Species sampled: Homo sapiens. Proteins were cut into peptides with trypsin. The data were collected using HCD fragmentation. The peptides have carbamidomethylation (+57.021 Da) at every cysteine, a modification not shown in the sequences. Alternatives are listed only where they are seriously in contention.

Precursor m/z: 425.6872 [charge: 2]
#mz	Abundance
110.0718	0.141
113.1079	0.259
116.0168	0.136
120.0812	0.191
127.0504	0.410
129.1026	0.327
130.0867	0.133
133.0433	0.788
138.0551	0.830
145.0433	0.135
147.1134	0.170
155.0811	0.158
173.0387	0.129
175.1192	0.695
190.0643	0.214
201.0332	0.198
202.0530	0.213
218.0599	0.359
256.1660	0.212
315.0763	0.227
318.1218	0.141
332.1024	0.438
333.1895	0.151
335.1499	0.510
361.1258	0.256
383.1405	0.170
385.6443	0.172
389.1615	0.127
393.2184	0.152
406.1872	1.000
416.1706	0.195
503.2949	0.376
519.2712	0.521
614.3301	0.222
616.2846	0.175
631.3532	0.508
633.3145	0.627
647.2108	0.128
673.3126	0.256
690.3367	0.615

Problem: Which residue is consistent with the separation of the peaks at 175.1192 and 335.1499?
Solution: The interval measures 160.0307 and matches cysteine (C) with carbamidomethylation, residue mass 160.0306.

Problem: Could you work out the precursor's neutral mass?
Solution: The m/z less the proton mass (1.00728), all multiplied by 2, is 849.360 Da.

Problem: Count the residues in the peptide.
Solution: Residue count: 7.

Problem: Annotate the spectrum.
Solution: 133.04 = a1+, 175.12 = y1+, 190.06 = a2+, 218.06 = b2+, 315.08 = b3-NH3+, 318.12 = y2-NH3+, 332.10 = b3+, 335.15 = y2+, 389.16 = y3-NH3+, 406.19 = y3+, 519.27 = y4+, 616.28 = y5-NH3+, 633.31 = y5+, 673.31 = y6-NH3+, 690.34 = y6+

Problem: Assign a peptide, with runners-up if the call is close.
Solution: CGNLACR, 99%

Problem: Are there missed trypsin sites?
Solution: It has none.

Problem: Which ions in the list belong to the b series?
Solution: b2 and b3.